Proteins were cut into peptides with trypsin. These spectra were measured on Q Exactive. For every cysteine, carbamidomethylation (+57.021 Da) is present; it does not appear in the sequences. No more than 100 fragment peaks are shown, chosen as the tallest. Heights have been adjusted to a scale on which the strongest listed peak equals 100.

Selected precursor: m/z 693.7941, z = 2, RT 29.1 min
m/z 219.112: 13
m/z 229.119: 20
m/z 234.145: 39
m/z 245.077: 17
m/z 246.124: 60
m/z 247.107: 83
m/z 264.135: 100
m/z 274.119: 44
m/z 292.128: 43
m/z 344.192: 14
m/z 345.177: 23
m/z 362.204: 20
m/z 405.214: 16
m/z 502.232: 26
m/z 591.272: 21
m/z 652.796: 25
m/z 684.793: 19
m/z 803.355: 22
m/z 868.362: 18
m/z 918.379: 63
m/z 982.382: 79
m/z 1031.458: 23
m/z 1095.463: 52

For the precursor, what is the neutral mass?
1385.574 Da, i.e. (m/z − 1.00728) × 2.

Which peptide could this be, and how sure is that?
QYLDEM[Oxidation]NDQSK
Probability correct: 99%

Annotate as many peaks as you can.
a2 at 264.135 | y8 at 982.382 | y8-CH4SO at 918.379 | y9 at 1095.463 | b2-H2O at 274.119 | b2 at 292.128 | y2 at 234.145 | b4-H2O at 502.232 | y3-NH3 at 345.177 | y9-CH4SO at 1031.458 | y7-CH4SO at 803.355 | y5 at 591.272 | y3 at 362.204 | internal LD at 229.119 | parent-H2O 2+ at 684.793 | internal DE at 245.077 | b3 at 405.214 | y3-H2O at 344.192

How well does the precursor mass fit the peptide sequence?
Compared with the calculated m/z (693.7957), the error amounts to -2.4 ppm.

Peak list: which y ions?
y2, y3, y5, y8 and y9.

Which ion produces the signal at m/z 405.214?
The signal at m/z 405.214 is annotated b3: the first 3 residues (QYL), charge 1+.

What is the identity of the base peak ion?
m/z 264.135 = a2; the first 2 residues (QY), charge 1+, minus CO.